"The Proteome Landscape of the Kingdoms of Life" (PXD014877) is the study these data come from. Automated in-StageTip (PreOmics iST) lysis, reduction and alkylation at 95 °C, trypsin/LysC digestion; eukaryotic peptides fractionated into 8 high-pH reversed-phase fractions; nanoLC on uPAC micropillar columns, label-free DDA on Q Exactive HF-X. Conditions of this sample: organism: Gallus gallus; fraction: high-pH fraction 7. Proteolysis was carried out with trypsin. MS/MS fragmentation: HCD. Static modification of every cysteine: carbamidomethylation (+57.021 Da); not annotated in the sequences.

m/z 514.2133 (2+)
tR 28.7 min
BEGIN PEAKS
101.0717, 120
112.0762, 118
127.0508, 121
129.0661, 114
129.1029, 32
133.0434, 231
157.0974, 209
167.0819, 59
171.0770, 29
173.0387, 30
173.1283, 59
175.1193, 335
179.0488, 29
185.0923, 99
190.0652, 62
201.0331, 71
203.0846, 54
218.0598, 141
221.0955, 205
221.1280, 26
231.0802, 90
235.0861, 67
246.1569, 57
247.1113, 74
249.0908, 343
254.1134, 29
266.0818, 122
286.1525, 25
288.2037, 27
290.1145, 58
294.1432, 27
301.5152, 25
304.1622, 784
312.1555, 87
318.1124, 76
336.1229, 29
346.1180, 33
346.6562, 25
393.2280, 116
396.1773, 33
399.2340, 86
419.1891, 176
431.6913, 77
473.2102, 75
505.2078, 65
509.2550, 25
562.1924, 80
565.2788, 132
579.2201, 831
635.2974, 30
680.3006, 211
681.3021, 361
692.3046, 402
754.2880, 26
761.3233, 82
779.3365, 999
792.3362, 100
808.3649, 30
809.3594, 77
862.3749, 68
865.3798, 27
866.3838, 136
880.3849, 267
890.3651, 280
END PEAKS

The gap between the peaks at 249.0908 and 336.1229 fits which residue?
Gap of 87.0321 observed, consistent with residue mass 87.0320 for serine (S).

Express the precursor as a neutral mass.
1026.412 Da, where the mass equals 2 times (m/z − 1.00728).

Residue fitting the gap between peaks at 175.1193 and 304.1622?
The gap amounts to 129.0429; the matching residue is glutamate (E) at residue mass 129.0426.

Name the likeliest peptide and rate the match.
M[+15.9949]TSICDER
How sure: high

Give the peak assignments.
175.1193 y1; 304.1622 y2; 419.1891 y3; 579.2201 y4; 290.1145 y4 2+; 692.3046 y5; 346.6562 y5 2+; 779.3365 y6; 880.3849 y7; 249.0908 b2; 336.1229 b3; 286.1525 y2-H2O; 562.1924 y4-NH3; 761.3233 y6-H2O; 862.3749 y7-H2O; 431.6913 y7-H2O 2+; 185.0923 b2-CH4SO; 231.0802 b2-H2O; 318.1124 b3-H2O; 221.0955 a2; 505.2078 precursor-H2O 2+; 133.0434 immonium C(cam)

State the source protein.
Probable ATP-citrate synthase (acly-1, P53585, Caenorhabditis elegans), residues 841 to 848; it is shared, with other genes numbering 12.

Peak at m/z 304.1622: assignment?
The signal at m/z 304.1622 is annotated y2: the last 2 residues (ER), charge 1+.

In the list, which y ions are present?
y1, y2, y3, y4, y5, y6 and y7.

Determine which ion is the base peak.
m/z 779.3365 = y6; the last 6 residues (SICDER), charge 1+.